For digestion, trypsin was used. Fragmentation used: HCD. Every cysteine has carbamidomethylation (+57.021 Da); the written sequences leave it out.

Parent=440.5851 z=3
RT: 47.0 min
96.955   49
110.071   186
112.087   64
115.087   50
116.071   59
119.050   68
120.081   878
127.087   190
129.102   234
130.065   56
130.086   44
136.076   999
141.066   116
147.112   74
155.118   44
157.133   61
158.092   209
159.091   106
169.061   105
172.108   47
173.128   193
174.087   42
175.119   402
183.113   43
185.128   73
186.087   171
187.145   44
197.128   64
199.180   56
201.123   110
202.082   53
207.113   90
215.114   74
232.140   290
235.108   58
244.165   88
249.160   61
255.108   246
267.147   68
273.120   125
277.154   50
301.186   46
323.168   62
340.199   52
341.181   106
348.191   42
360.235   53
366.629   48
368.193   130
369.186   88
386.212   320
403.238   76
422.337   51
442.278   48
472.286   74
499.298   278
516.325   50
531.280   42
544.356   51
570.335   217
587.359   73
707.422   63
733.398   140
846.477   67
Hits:
#1 NANSIIYALKGR 0.50
#2 NANSILYALKGR 0.50
Measured neutral mass: 1318.733 Da
What each peak is, assuming the first:
175.119 → y1
232.140 → y2
360.235 → y3
544.356 → y5
707.422 → y6
186.087 → b2
215.114 → y2-NH3
172.108 → y3-NH3^2
169.061 → b2-NH3
158.092 → a2
255.108 → int(ANS-H2O)
273.120 → int(ANS)
348.191 → int(IYA)
112.087 → R-NH3 immonium
136.076 → Y immonium